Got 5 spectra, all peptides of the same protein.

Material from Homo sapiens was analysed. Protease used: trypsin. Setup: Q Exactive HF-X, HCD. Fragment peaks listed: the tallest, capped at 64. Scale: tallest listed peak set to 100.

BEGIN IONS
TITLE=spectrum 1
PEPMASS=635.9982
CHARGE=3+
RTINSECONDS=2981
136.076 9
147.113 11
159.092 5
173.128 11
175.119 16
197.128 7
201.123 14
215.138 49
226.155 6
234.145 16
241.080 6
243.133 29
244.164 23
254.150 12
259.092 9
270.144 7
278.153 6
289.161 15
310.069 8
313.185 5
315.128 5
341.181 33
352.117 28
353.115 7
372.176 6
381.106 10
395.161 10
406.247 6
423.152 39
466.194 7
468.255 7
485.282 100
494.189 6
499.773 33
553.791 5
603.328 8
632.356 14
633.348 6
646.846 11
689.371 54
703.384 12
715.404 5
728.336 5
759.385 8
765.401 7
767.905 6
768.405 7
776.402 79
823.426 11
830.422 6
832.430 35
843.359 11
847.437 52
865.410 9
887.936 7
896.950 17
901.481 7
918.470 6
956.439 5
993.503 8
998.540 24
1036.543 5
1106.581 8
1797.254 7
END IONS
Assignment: LEEELSVLKDQTDKMK, 99%
Peaks accounted for: 147.113 -> y1, 278.153 -> y2, 406.247 -> y3, 865.410 -> y7, 993.503 -> y8, 1106.581 -> y9, 553.791 -> y9(2+), 603.328 -> y10(2+), 646.846 -> y11(2+), 703.384 -> y12(2+), 767.905 -> y13(2+), 832.430 -> y14(2+), 896.950 -> y15(2+), 243.133 -> b2, 372.176 -> b3, 759.385 -> y13-NH3(2+), 823.426 -> y14-H2O(2+), 887.936 -> y15-H2O(2+), 215.138 -> a2, 768.405 -> y13(2+) 13C

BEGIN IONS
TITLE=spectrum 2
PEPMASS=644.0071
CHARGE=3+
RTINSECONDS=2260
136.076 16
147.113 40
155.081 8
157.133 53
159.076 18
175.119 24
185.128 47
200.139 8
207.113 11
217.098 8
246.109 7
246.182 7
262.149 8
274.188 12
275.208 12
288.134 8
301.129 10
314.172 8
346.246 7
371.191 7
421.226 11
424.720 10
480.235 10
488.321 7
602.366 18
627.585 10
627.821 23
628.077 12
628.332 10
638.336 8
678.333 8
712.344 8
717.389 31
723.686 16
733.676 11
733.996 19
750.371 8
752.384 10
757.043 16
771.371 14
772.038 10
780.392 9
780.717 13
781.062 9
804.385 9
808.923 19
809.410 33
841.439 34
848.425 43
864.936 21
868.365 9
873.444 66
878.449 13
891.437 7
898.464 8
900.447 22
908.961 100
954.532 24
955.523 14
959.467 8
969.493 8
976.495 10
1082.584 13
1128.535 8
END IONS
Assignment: IAELREELQMDQQAKK, 99%
Peaks accounted for: 147.113 -> y1, 275.208 -> y2, 346.246 -> y3, 602.366 -> y5, 717.389 -> y6, 848.425 -> y7, 424.720 -> y7(2+), 976.495 -> y8, 752.384 -> y12(2+), 808.923 -> y13(2+), 873.444 -> y14(2+), 908.961 -> y15(2+), 185.128 -> b2, 314.172 -> b3, 841.439 -> b7, 421.226 -> b7(2+), 954.532 -> b8, 1082.584 -> b9, 959.467 -> y8-NH3, 480.235 -> y8-NH3(2+), 864.936 -> y14-NH3(2+), 900.447 -> y15-NH3(2+), 157.133 -> a2, 638.336 -> p-NH3(3+), 200.139 -> int AK, 371.191 -> int ELQ

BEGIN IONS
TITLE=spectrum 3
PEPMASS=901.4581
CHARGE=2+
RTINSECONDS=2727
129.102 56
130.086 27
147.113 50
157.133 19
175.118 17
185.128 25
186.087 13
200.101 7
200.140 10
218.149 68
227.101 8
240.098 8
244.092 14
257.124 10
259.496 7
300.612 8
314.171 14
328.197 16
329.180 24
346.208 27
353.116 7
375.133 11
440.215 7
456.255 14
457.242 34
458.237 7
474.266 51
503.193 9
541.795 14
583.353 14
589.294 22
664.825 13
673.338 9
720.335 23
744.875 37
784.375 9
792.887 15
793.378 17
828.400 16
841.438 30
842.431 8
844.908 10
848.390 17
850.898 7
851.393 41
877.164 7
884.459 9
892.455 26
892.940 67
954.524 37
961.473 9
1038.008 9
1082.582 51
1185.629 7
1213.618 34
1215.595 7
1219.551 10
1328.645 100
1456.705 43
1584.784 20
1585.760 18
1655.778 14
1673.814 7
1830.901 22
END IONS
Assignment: IAELREELQMDQQAK, 99%
Peaks accounted for: 147.113 -> y1, 218.149 -> y2, 346.208 -> y3, 474.266 -> y4, 589.294 -> y5, 720.335 -> y6, 848.390 -> y7, 961.473 -> y8, 1219.551 -> y10, 744.875 -> y12(2+), 844.908 -> y14(2+), 185.128 -> b2, 314.171 -> b3, 583.353 -> b5, 841.438 -> b7, 954.524 -> b8, 1082.582 -> b9, 541.795 -> b9(2+), 1213.618 -> b10, 1328.645 -> b11, 664.825 -> b11(2+), 1456.705 -> b12, 792.887 -> b13(2+), 828.400 -> b14(2+), 129.102 -> y1-H2O, 130.086 -> y1-NH3, 200.140 -> y2-H2O, 328.197 -> y3-H2O, 329.180 -> y3-NH3, 456.255 -> y4-H2O, 457.242 -> y4-NH3, 784.375 -> b13-NH3(2+), 157.133 -> a2, 1185.629 -> a10, 892.455 -> p-H2O(2+), 892.940 -> p-NH3(2+), 200.101 -> int QA, 244.092 -> int DQ, 257.124 -> int QQ, 375.133 -> int QMD, 503.193 -> int QMDQ

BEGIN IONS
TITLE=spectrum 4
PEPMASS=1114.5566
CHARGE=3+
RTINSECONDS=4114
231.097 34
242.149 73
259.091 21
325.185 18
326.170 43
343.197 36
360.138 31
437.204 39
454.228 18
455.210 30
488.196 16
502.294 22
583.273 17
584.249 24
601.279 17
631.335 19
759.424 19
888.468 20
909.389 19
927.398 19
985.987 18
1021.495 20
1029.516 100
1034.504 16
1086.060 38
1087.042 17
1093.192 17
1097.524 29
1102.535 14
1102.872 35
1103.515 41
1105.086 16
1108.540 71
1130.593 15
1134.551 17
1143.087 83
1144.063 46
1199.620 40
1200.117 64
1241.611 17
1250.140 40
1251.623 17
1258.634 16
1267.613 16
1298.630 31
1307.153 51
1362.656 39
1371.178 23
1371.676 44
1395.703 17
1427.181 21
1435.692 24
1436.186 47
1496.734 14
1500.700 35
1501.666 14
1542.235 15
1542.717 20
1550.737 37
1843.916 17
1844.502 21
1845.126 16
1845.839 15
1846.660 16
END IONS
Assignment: QLTEEQNTLNISFQQATHQLEEKENQIK, 99%
Peaks accounted for: 502.294 -> y4, 631.335 -> y5, 759.424 -> y6, 888.468 -> y7, 1130.593 -> y9, 1258.634 -> y10, 1395.703 -> y11, 1496.734 -> y12, 985.987 -> y16(2+), 1029.516 -> y17(2+), 1086.060 -> y18(2+), 1143.087 -> y19(2+), 1199.620 -> y20(2+), 1250.140 -> y21(2+), 1307.153 -> y22(2+), 1371.178 -> y23(2+), 1435.692 -> y24(2+), 1550.737 -> y26(2+), 242.149 -> b2, 343.197 -> b3, 601.279 -> b5, 1371.676 -> b12, 1134.551 -> y19-NH3(2+), 1241.611 -> y21-NH3(2+), 1298.630 -> y22-NH3(2+), 1362.656 -> y23-NH3(2+), 1427.181 -> y24-NH3(2+), 1542.235 -> y26-NH3(2+), 325.185 -> b3-H2O, 326.170 -> b3-NH3, 454.228 -> b4-H2O, 455.210 -> b4-NH3, 583.273 -> b5-H2O, 584.249 -> b5-NH3, 927.398 -> b8-NH3, 1267.613 -> b11-NH3, 1500.700 -> b13-H2O, 1097.524 -> b19-H2O(2+), 1108.540 -> p-H2O(3+), 231.097 -> int TE, 259.091 -> int EE, 360.138 -> int TEE, 488.196 -> int TEEQ, 1200.117 -> y20(2+) 13C, 1436.186 -> y24(2+) 13C

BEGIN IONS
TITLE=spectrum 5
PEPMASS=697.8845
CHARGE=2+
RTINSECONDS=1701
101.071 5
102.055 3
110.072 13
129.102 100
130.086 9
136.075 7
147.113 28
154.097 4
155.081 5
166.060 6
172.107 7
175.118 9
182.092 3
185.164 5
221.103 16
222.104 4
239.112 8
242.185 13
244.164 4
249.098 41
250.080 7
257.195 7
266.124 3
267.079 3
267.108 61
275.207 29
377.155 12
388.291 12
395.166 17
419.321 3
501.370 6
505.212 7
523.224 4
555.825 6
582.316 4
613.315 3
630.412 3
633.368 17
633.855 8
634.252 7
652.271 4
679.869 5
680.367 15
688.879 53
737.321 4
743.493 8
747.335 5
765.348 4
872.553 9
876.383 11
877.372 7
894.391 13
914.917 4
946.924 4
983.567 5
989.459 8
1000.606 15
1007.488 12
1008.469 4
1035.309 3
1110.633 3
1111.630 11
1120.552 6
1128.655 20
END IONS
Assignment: EHQQELEILKK, 99%
Peaks accounted for: 147.113 -> y1, 275.207 -> y2, 388.291 -> y3, 501.370 -> y4, 630.412 -> y5, 743.493 -> y6, 872.553 -> y7, 1000.606 -> y8, 1128.655 -> y9, 633.368 -> y10(2+), 267.108 -> b2, 395.166 -> b3, 523.224 -> b4, 652.271 -> b5, 765.348 -> b6, 894.391 -> b7, 1007.488 -> b8, 1120.552 -> b9, 129.102 -> y1-H2O, 130.086 -> y1-NH3, 257.195 -> y2-H2O, 983.567 -> y8-NH3, 1110.633 -> y9-H2O, 1111.630 -> y9-NH3, 555.825 -> y9-H2O(2+), 249.098 -> b2-H2O, 377.155 -> b3-H2O, 505.212 -> b4-H2O, 634.252 -> b5-H2O, 747.335 -> b6-H2O, 876.383 -> b7-H2O, 877.372 -> b7-NH3, 989.459 -> b8-H2O, 102.055 -> a1, 239.112 -> a2, 688.879 -> p-H2O(2+), 242.185 -> int LK, 266.124 -> int HQ, 101.071 -> imm. Q, 110.072 -> imm. H

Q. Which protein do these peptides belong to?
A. Golgin subfamily A member 4 (GOLGA4, Q13439).